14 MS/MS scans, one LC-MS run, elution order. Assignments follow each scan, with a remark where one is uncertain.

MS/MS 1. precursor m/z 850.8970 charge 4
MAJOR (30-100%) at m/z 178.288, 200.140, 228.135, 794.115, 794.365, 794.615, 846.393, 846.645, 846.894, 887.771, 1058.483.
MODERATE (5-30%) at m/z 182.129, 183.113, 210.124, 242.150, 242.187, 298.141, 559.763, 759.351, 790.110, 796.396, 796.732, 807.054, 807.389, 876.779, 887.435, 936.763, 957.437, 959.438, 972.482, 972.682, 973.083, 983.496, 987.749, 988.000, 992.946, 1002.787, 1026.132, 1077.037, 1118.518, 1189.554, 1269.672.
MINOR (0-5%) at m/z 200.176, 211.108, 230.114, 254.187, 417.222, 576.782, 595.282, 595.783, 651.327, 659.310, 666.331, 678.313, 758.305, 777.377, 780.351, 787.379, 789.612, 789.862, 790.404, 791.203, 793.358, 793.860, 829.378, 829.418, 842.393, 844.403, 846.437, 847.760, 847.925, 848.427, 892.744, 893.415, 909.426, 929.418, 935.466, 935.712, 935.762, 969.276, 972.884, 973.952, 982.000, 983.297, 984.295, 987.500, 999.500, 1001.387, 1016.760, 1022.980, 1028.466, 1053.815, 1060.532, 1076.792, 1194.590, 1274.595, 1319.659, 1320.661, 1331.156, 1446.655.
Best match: QVPAEAEEMGGEKVEEVAAEQAPNDEKEMGAK, 90%
Calculated mass: 3399.5446 Da; Error: +4.2 ppm; Observed mass: 3399.559 Da; Residues the ladder does not order: Q1-V2, A4-E5, E8-K13, V14-E16, V17-A18, P23-K32
What each peak is:
- a2, 200.140
- b2-H2O, 210.124
- b2-NH3, 211.108
- b2, 228.135
- int. VAA, 242.150
- int. PAE, 298.141
- y10++, 559.763
- y11++, 595.282
- y11++ iso1, 595.783
- y12++, 659.310
- y14++, 759.351
- y30++++, 794.115
- y30++++ iso1, 794.365
- y30++++ iso2, 794.615
- y16++, 844.403
- prec-H2O++++, 846.393
- prec-NH3++++, 846.645
- prec-NH3++++ iso1, 846.894
- y25+++, 892.744
- y26+++, 935.762
- y27+++, 959.438
- y19++, 1022.980
- y29+++, 1026.132
- y30+++, 1058.483
- y10, 1118.518
- y11, 1189.554
- y13, 1446.655

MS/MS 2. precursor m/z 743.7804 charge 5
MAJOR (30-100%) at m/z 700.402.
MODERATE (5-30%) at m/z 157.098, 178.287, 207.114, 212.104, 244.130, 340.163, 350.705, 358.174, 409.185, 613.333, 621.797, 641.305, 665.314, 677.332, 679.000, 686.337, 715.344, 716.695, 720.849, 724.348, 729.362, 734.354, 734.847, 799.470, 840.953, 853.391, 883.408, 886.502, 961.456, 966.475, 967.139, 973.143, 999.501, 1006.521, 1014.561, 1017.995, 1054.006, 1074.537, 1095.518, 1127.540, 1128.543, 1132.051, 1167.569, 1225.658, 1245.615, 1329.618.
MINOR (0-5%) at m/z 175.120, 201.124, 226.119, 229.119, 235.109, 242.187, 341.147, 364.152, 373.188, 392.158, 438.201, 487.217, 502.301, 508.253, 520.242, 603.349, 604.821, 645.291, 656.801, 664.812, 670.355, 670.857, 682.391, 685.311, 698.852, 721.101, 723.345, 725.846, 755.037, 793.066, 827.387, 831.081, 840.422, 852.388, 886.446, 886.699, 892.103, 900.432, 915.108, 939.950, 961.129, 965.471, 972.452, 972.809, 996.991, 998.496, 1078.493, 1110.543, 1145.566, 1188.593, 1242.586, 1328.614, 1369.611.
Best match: GVSFEIEHVEKDNPPQDLIDLNPNQSVPTLVDR, 99%
Calculated mass: 3713.8537 Da; Error: +3.2 ppm; Observed mass: 3713.866 Da; Residues the ladder does not order: G1-V2, F4-E5, I6-V9, K11-D17, P23-N24, L30-D32
What each peak is:
- b2, 157.098
- y1, 175.120
- int. VE-CO, 201.124
- int. SF-CO, 207.114
- int. NP, 212.104
- b3-H2O, 226.119
- int. VE, 229.119
- int. SF, 235.109
- b3, 244.130
- int. PNQ, 340.163
- int. PQD, 341.147
- y6++, 350.705
- int. KDN, 358.174
- int. SFE, 364.152
- b4-H2O, 373.188
- int. PPQD, 438.201
- int. EKDN, 487.217
- y4, 502.301
- b5, 520.242
- y5, 603.349
- y11-NH3++, 604.821
- y11++, 613.333
- b17+++, 641.305
- y12++, 670.355
- y12++ iso1, 670.857
- b18+++, 679.000
- y6-H2O, 682.391
- y6, 700.402
- b19+++, 716.695
- b20+++, 755.037
- y7, 799.470
- y15++, 840.953
- y8, 886.502
- b17++, 961.456
- b26+++, 972.809
- b26+++ iso1, 973.143
- b9, 998.496
- y9, 1014.561
- b18++, 1017.995
- b19++, 1074.537
- b10, 1127.540
- b20++, 1132.051
- b21++, 1188.593
- y11, 1225.658
- b22++, 1245.615

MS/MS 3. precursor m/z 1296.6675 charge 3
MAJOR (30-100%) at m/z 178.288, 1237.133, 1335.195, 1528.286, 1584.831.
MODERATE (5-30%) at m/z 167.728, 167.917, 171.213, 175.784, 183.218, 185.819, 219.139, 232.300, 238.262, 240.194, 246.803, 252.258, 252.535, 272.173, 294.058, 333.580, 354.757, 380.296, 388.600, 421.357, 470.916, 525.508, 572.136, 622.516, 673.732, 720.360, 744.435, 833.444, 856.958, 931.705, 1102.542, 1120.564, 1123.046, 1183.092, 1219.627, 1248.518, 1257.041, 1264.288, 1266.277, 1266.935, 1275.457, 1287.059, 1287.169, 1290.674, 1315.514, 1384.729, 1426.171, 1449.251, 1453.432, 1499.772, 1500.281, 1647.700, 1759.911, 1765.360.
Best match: EQLSYVIGTEVPVPGGEASAIQSVHITHVEDAANTLR, 60%
Observed mass: 3886.981 Da
What each peak is:
- b6, 720.360
- b7, 833.444
- b10-H2O, 1102.542
- b10, 1120.564
- b11, 1219.627
- y24++, 1237.133
- prec-H2O+++, 1290.674
- y26++, 1335.195
- y27++, 1384.729
- y28++, 1449.251
- y29++, 1499.772
- b29++, 1500.281
- y30++, 1528.286
- y31++, 1584.831

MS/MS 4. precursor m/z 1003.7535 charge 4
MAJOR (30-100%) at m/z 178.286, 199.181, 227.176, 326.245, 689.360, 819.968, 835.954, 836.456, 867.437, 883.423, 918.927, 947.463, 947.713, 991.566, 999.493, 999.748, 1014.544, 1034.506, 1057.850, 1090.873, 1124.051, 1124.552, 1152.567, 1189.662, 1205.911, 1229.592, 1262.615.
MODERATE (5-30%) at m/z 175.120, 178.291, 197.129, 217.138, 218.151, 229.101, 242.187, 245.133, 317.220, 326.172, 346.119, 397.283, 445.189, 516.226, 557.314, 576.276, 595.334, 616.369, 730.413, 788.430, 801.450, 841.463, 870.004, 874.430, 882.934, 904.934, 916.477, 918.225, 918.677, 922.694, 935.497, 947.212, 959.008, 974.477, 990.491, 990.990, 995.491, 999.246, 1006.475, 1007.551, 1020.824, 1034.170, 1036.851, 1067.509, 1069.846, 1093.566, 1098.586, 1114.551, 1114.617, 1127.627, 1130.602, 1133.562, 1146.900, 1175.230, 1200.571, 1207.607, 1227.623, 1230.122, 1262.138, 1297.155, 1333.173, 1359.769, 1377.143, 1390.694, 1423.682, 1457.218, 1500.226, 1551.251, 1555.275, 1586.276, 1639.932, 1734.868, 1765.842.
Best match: IIVAC(+57.02)GGAVATSTM(+15.99)AAEEIKELC(+57.02)QNHNIPVELIQC(+57.02)R, 90%
Calculated mass: 4010.9686 Da; Error: +4.1 ppm; Observed mass: 4010.985 Da; Residues the ladder does not order: S12-A15, A16-N27, P29-C35
What each peak is:
- y1, 175.120
- a2, 199.181
- b2, 227.176
- int. PVE, 326.172
- b3, 326.245
- int. AC(+57.02)GG, 346.119
- b4, 397.283
- int. LC(+57.02)QN, 516.226
- b5, 557.314
- b9, 841.463
- y34++++, 947.212
- y34++++ iso1, 947.463
- y34++++ iso2, 947.713
- prec-H2O++++, 999.246
- prec-NH3++++, 999.493
- prec-NH3++++ iso1, 999.748
- y8, 1014.544
- y26+++, 1034.170
- y26+++ iso1, 1034.506
- y27+++, 1057.850
- y28+++, 1090.873
- y29+++, 1114.551
- y9, 1127.627
- y30+++, 1133.562
- y31+++, 1152.567
- y32+++, 1205.911
- y33+++, 1229.592
- y34+++, 1262.615
- y21++, 1297.155
- y25++, 1500.226
- y27++, 1586.276
Likely co-fragmented peptide: EAPEGTVKDIKEQEVYMGEIPLMTDNGTFVINGTER, 4+, precursor 1003.49. Ions: y5 576.276, y6 689.360, y7 788.430, y8 935.497, y10 1093.566, y11 1207.607, y13 1423.682

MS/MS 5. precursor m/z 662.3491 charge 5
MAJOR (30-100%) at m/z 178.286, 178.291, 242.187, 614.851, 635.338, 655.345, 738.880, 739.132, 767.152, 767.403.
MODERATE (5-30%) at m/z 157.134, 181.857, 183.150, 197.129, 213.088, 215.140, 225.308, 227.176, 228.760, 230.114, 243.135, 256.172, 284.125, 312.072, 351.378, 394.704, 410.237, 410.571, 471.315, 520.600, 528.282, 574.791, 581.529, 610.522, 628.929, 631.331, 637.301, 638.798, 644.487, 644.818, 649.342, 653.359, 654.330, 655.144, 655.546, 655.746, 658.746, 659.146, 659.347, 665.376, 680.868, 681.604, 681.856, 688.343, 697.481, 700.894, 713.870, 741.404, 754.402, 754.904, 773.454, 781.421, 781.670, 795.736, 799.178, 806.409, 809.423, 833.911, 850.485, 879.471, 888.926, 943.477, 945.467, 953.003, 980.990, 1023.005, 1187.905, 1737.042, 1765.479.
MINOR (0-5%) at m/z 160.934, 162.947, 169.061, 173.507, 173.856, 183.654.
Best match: ELLTQMGHLYGHVADELATPSSAILDIERK, 60%
Observed mass: 3306.709 Da
What each peak is:
- a2, 215.140
- b2, 243.135
- y11+++, 410.237
- y11++, 614.851
- prec-H2O^5, 658.746
- y12++, 665.376
- y13++, 700.894
- y6, 773.454
- y16++, 879.471
- b16-H2O++, 888.926
- b17-H2O++, 945.467
- b18-H2O++, 980.990

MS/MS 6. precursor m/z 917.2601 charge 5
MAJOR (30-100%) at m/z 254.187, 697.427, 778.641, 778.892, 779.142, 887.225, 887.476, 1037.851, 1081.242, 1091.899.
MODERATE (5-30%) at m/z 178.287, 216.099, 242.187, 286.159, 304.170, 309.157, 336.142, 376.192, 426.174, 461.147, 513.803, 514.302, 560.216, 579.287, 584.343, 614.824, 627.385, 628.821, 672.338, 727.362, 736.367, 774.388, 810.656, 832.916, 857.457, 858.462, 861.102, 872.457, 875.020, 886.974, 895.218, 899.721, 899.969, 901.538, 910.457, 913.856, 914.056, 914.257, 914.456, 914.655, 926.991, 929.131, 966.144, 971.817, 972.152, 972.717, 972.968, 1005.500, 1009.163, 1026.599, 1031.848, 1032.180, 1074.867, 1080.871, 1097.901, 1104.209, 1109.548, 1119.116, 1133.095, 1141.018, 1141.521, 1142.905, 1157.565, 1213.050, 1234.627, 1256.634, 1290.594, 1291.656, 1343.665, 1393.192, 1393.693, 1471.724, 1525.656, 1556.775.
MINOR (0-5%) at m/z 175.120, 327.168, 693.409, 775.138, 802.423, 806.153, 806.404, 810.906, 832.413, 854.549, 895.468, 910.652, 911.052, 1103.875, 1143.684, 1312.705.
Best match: KNLDLIC(+57.02)ANDVSQPTQGFNSDNNALHLFWQDGDKVLPLER, 90%
Calculated mass: 4581.2347 Da; Error: +6.4 ppm; Observed mass: 4581.264 Da; Residues the ladder does not order: K1-L5, A8-D10, G17-F18, N19-D21, N22-L25, L27-D31, G32-D33, K34-V35, P37-E39
What each peak is:
- y1, 175.120
- int. QPT-H2O, 309.157
- int. QPT, 327.168
- int. C(+57.02)AND, 461.147
- y9++, 513.803
- y4, 514.302
- b10++, 579.287
- b5, 584.343
- y5, 627.385
- b11++, 628.821
- b12++, 672.338
- b6, 697.427
- b13-H2O++, 727.362
- b13++, 736.367
- y7, 854.549
- b7, 857.457
- y14++, 858.462
- y22+++, 861.102
- prec-NH3^5, 913.856
- prec-NH3^5 iso1, 914.056
- prec-NH3^5 iso2, 914.257
- prec-NH3^5 iso3, 914.456
- y15++, 926.991
- y24+++, 929.131
- y25+++, 971.817
- y25+++ iso1, 972.152
- y26+++, 1005.500
- y9, 1026.599
- y27+++, 1037.851
- y29+++, 1109.548
- y19++, 1133.095
- b10, 1157.565
- b11, 1256.634
- b12, 1343.665
- y24++, 1393.192
- y24++ iso1, 1393.693
- b13, 1471.724

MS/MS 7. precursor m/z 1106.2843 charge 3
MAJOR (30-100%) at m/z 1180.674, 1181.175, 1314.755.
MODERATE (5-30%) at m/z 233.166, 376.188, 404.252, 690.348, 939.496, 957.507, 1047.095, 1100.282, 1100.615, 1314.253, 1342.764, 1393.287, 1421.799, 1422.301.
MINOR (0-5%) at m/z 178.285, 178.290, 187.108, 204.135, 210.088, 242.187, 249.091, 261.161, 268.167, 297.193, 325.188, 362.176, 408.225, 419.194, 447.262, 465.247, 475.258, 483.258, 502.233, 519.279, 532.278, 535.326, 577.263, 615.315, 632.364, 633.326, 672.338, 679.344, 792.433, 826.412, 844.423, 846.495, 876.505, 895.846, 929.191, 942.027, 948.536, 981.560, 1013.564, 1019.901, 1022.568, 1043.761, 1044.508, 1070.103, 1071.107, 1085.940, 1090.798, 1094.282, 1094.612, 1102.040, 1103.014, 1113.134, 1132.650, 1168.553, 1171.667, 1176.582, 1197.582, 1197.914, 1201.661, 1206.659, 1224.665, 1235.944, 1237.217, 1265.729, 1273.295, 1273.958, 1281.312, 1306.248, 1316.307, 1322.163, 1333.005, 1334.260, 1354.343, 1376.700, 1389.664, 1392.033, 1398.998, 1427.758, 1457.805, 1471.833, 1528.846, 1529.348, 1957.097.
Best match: FIDVGTGPGLPGIPLSIVRPEAHFTLLDSLGK, 99%
Calculated mass: 3315.8231 Da; Error: +2.4 ppm; Observed mass: 3315.831 Da; Residues the ladder does not order: F1-I2, P11-I13, P14-L15, S16-V18, P20-E21, A22-F24, T25-L26, S29-L30, G31-K32
What each peak is:
- y2-NH3, 187.108
- y2, 204.135
- a2, 233.166
- b2, 261.161
- int. PGL, 268.167
- int. GPGL, 325.188
- b3, 376.188
- y4, 404.252
- a4, 447.262
- b4, 475.258
- y5, 519.279
- b5, 532.278
- int. PGLPGI, 535.326
- b6-H2O, 615.315
- y6, 632.364
- b6, 633.326
- b7-H2O, 672.338
- b7, 690.348
- y14++, 792.433
- b9-H2O, 826.412
- b9, 844.423
- y8, 846.495
- b10-H2O, 939.496
- y17++, 942.027
- b10, 957.507
- y19++, 1047.095
- prec-H2O+++, 1100.282
- prec-NH3+++, 1100.615
- y22-H2O++, 1171.667
- y22++, 1180.674
- y22++ iso1, 1181.175
- y11, 1201.661
- b13-H2O, 1206.659
- b13, 1224.665
- y23++, 1237.217
- y24++, 1265.729
- y25++, 1314.253
- y25++ iso1, 1314.755
- y26++, 1342.764
- y27++, 1393.287
- y28++, 1421.799
- y28++ iso1, 1422.301
- y13, 1427.758
- y30++, 1528.846
- y30++ iso1, 1529.348

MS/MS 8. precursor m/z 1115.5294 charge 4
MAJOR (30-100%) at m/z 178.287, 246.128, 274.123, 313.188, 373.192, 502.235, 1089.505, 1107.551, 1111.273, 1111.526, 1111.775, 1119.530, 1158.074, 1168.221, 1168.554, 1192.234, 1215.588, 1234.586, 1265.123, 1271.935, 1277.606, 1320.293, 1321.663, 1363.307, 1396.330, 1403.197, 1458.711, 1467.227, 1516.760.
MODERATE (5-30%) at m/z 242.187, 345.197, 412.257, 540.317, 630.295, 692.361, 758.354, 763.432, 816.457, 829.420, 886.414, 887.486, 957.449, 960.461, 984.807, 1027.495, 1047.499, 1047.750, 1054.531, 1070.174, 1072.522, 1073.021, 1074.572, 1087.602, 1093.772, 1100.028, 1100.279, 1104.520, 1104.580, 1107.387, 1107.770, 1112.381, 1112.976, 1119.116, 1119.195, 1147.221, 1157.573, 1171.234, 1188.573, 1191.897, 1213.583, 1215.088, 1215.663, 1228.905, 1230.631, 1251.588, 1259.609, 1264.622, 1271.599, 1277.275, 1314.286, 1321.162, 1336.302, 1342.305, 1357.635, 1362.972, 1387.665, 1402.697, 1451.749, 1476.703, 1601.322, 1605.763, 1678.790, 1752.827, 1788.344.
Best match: C(+57.02)IVEQQQAFFEQGEEYMKPM(+15.99)VLADIAQAVEMHESTISR, 85%; or C(+57.02)IVEQQQAFFEQGEEYM(+15.99)KPMVLADIAQAVEMHESTISR, 5%
Calculated mass: 4458.0640 Da; Error: +5.5 ppm; Observed mass: 4458.088 Da; Residues the ladder does not order: C1-I2, E11-K18, P19-I25, E33-R38
What each peak is under the best match:
- a2, 246.128
- b2, 274.123
- int. IAQ, 313.188
- a3, 345.197
- b3, 373.192
- b4, 502.235
- b5, 630.295
- y6, 692.361
- b6, 758.354
- y7, 829.420
- b7, 886.414
- b8, 957.449
- y8, 960.461
- y28+++, 1070.174
- y9, 1089.505
- b9, 1104.520
- y20++, 1107.551
- prec-NH3++++, 1111.273
- prec-NH3++++ iso1, 1111.526
- prec-NH3++++ iso2, 1111.775
- y29+++, 1119.195
- y30+++, 1168.221
- y30+++ iso1, 1168.554
- y10, 1188.573
- y31+++, 1191.897
- y31+++ iso1, 1192.234
- y32+++, 1234.586
- b10, 1251.588
- y11, 1259.609
- y33+++, 1277.275
- y33+++ iso1, 1277.606
- y35+++, 1362.972
- y35+++ iso1, 1363.307
- y12, 1387.665
- y13, 1458.711

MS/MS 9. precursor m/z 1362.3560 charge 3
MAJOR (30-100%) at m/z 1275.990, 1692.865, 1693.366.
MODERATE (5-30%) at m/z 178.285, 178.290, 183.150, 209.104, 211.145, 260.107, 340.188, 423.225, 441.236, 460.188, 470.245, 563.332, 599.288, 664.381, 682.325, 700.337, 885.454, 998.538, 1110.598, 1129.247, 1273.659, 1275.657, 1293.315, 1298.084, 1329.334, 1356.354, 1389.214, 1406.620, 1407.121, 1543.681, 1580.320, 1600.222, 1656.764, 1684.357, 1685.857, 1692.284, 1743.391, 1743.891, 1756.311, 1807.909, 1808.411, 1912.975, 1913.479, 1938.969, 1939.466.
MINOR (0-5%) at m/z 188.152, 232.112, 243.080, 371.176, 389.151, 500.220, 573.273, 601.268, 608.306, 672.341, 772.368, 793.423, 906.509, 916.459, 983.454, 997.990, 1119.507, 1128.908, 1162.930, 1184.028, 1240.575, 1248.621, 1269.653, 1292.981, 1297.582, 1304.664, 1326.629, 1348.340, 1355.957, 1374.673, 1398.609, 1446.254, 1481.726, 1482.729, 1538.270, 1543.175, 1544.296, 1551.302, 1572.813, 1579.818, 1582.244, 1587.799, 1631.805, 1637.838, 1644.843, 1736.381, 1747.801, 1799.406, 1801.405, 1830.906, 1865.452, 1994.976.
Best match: AHPYDDLVVLDVTASQQLADQYLDFASHGFHVISANK, 60%
Observed mass: 4084.046 Da
What each peak is:
- b2, 209.104
- y35+++, 1292.981
- y35+++ iso1, 1293.315
- prec-H2O+++, 1356.354
- y25++, 1374.673
- y27++, 1481.726
- y28++, 1538.270
- y29++, 1587.799
- y35++, 1938.969
- y35++ iso1, 1939.466

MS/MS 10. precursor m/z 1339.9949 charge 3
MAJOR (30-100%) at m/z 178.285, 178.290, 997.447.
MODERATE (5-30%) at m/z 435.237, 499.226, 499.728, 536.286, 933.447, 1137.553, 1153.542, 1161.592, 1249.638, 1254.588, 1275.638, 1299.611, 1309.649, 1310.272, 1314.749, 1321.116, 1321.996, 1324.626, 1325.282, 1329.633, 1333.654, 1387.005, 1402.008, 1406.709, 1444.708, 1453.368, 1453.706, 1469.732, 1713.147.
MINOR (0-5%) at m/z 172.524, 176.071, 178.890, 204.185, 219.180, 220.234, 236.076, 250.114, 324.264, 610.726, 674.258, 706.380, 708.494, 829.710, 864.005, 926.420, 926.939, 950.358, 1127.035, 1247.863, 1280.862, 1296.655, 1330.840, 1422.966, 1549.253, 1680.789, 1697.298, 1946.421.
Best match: HSGQSWSGVPIIAANMDTVGTFSMASALASFDILTAVHK, 60%
Observed mass: 4016.963 Da
What each peak is:
- b9, 926.420
- b18++, 926.939
- b12, 1249.638
- y12, 1314.749
- b29++, 1444.708

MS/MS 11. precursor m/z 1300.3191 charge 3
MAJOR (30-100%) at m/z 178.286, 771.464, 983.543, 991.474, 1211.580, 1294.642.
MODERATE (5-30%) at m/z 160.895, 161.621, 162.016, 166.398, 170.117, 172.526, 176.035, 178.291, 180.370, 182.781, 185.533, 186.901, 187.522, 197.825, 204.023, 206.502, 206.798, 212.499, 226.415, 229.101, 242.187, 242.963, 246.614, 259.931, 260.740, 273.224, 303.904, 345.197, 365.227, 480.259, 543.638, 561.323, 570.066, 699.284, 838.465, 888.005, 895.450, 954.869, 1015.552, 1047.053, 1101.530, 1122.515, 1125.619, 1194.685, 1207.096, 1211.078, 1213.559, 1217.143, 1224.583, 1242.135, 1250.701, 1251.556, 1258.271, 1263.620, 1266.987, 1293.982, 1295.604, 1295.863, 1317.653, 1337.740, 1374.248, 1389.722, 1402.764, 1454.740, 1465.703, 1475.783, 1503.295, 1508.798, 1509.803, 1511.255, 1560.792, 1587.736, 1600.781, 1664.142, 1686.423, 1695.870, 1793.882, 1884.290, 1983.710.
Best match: TTFAMNLVENAAMLQDKPVLIFSLEMPSEQIMMR, 60%
Observed mass: 3897.935 Da
What each peak is:
- y8, 991.474
- y9, 1122.515
- y10, 1251.556
- b12, 1263.620
- prec-NH3+++, 1294.642
- y24++, 1389.722
- b26++, 1454.740
- y26++, 1511.255
- y27++, 1560.792

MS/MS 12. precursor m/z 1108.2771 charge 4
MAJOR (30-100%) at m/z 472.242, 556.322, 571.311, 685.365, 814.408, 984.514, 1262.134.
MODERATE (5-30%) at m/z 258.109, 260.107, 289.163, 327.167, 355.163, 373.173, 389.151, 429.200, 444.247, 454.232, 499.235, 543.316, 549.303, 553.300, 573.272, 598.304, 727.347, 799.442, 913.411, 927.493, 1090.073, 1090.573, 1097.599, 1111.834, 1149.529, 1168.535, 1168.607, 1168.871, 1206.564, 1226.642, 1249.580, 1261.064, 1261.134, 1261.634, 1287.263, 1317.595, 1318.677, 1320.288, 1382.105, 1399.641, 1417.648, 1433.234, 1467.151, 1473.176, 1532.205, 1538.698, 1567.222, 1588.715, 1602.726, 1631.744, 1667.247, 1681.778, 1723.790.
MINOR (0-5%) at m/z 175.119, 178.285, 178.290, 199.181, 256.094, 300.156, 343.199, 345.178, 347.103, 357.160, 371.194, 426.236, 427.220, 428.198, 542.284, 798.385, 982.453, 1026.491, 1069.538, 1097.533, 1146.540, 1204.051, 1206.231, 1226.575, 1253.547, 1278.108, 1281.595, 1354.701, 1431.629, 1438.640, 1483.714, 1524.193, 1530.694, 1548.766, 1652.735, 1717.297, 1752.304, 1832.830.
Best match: EGSVVVPVC(+57.02)AAVEADIAELDDEERDEFMQELGLEEPGLNR, 99%
Calculated mass: 4429.0577 Da; Error: +4.9 ppm; Observed mass: 4429.079 Da; Residues the ladder does not order: E1-V4, P7-C9, A14-D15, A17-L19, D20-E26, P36-L38
What each peak is:
- y1, 175.119
- b3-H2O, 256.094
- int. QE, 258.109
- int. VC(+57.02), 260.107
- y2, 289.163
- int. AVE, 300.156
- int. GSVV, 343.199
- a4, 345.178
- b4-H2O, 355.163
- int. PVC(+57.02), 357.160
- int. QEL, 371.194
- b4, 373.173
- int. MQE, 389.151
- int. PVC(+57.02)A, 428.198
- int. EADI, 429.200
- a5, 444.247
- b5-H2O, 454.232
- b5, 472.242
- int. PVC(+57.02)AA, 499.235
- a6, 543.316
- y10++, 549.303
- b6-H2O, 553.300
- y5, 556.322
- b6, 571.311
- int. PVC(+57.02)AAV, 598.304
- y6, 685.365
- y7, 814.408
- y8, 927.493
- y9, 984.514
- b11, 1069.538
- y10, 1097.599
- y31+++, 1168.535
- b12, 1168.607
- y31+++ iso1, 1168.871
- y11, 1226.642
- y21++, 1261.064
- y34+++, 1287.263
- y35+++, 1320.288
- y12, 1354.701
- b26++, 1399.641
- y24++, 1417.648
- b27++, 1473.176
- b15, 1483.714
- b28++, 1538.698
- y27++, 1567.222
- b29++, 1602.726
- y28++, 1631.744
- b30++, 1667.247
- b31++, 1723.790
- b32++, 1752.304

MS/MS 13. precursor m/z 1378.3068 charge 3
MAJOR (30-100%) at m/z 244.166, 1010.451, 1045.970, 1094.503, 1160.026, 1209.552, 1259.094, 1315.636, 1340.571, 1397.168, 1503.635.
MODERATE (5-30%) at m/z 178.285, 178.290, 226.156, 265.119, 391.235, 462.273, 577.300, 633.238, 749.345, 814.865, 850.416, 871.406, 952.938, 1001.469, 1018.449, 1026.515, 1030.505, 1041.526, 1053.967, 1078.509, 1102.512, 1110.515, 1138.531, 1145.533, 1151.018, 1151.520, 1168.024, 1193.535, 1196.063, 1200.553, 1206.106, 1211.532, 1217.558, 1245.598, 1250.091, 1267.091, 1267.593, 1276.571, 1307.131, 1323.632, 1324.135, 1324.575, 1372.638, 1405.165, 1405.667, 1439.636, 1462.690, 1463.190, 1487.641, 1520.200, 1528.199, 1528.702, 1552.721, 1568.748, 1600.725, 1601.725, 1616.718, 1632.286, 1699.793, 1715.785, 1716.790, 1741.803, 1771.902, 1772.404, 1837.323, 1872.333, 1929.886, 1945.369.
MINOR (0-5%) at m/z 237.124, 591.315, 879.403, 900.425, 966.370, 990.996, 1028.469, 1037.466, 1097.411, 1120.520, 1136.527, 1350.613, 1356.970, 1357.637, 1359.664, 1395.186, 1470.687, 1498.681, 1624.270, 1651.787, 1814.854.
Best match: TYLNGDHVTHPDFMLYDALDVVLYMDPM(+15.99)C(+57.02)LDAFPK, 55%; or TYLNGDHVTHPDFMLYDALDVVLYM(+15.99)DPMC(+57.02)LDAFPK, 40%
Observed mass: 4131.899 Da
What each peak is under the best match:
- y2-H2O, 226.156
- a2, 237.124
- y2, 244.166
- b2, 265.119
- y3, 391.235
- y4, 462.273
- y5, 577.300
- int. PM(+15.99)C(+57.02)LD, 633.238
- b13++, 749.345
- b14++, 814.865
- y7, 850.416
- b15++, 871.406
- b8, 900.425
- b16++, 952.938
- b9, 1001.469
- b17++, 1010.451
- y9-CH4SO, 1030.505
- b18-NH3++, 1037.466
- b18++, 1045.970
- y9, 1094.503
- b19++, 1102.512
- b10-H2O, 1120.520
- b10, 1138.531
- y10-CH4SO, 1145.533
- b20-H2O++, 1151.018
- b20-NH3++, 1151.520
- b20++, 1160.026
- b21-H2O++, 1200.553
- b22-H2O++, 1250.091
- b22++, 1259.094
- y11-CH4SO, 1276.571
- b23-NH3++, 1307.131
- b23++, 1315.636
- y11, 1340.571
- b12, 1350.613
- prec-CH4SO+++, 1356.970
- prec-NH3+++, 1372.638
- b24++, 1397.168
- y12-CH4SO, 1439.636
- b25++, 1462.690
- b25++ iso1, 1463.190
- y12, 1503.635
- b26++, 1520.200
- y13-CH4SO, 1552.721
- y13, 1616.718
- y14-CH4SO, 1651.787
- y14, 1715.785
- y14 iso1, 1716.790
- b15, 1741.803
- y15, 1814.854
- y16, 1929.886
- b33++, 1945.369

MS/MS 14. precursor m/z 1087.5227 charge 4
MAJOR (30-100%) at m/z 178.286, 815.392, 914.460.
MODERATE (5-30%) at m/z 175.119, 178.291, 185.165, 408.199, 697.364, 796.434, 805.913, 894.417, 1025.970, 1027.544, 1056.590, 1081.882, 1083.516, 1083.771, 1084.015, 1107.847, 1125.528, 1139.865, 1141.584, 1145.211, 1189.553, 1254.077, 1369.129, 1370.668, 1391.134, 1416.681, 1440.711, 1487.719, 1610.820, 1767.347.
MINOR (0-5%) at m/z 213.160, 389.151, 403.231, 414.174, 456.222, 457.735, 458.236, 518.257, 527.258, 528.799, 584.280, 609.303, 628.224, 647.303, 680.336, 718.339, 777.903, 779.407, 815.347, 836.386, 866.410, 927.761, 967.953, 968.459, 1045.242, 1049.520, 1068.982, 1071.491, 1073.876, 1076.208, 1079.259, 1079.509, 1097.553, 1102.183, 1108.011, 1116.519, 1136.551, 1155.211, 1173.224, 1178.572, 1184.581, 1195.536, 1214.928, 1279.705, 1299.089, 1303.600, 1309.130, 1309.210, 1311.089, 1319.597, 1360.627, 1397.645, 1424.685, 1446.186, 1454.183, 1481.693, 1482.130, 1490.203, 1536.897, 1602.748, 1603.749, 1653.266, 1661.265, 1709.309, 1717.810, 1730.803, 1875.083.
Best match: IVEDMASGLSHYLADQGFDSLQEMVGLANNNIVPAEDLDR, 99%
Calculated mass: 4346.0471 Da; Error: +3.4 ppm; Observed mass: 4346.062 Da; Residues the ladder does not order: I1-V2, E3-Y12, D19-S20, A28-N30, L38-D39
What each peak is:
- y1, 175.119
- a2, 185.165
- b2, 213.160
- int. QEM, 389.151
- y3, 403.231
- y7++, 408.199
- int. ANNN, 414.174
- int. NNNI, 456.222
- y8++, 457.735
- y8++ iso1, 458.236
- y4, 518.257
- y5, 647.303
- y6, 718.339
- y15++, 805.913
- y7, 815.392
- b17++, 894.417
- y8, 914.460
- b18++, 967.953
- b18++ iso1, 968.459
- y9, 1027.544
- y19++, 1049.520
- b20++, 1068.982
- y20-NH3++, 1097.553
- b21-H2O++, 1116.519
- b21++, 1125.528
- y10, 1141.584
- b22++, 1189.553
- b23++, 1254.077
- b12, 1303.600
- y24++, 1309.130
- b24-NH3++, 1311.089
- b24++, 1319.597
- b25-NH3++, 1360.627
- b25++, 1369.129
- b26++, 1397.645
- b13, 1416.681
- y13, 1440.711
- b27++, 1454.183
- b14, 1487.719
- b15, 1602.748
- b30++, 1603.749
- y15, 1610.820
- b16, 1730.803

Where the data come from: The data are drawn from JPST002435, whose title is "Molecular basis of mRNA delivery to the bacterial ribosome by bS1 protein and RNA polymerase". The sample originates from Escherichia coli. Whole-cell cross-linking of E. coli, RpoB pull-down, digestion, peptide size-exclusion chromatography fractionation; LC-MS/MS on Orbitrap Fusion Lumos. The sample: fraction: peptide SEC fraction 5. Digestion was done with trypsin. The instrument was Orbitrap Fusion Lumos, and the fragmentation method was HCD.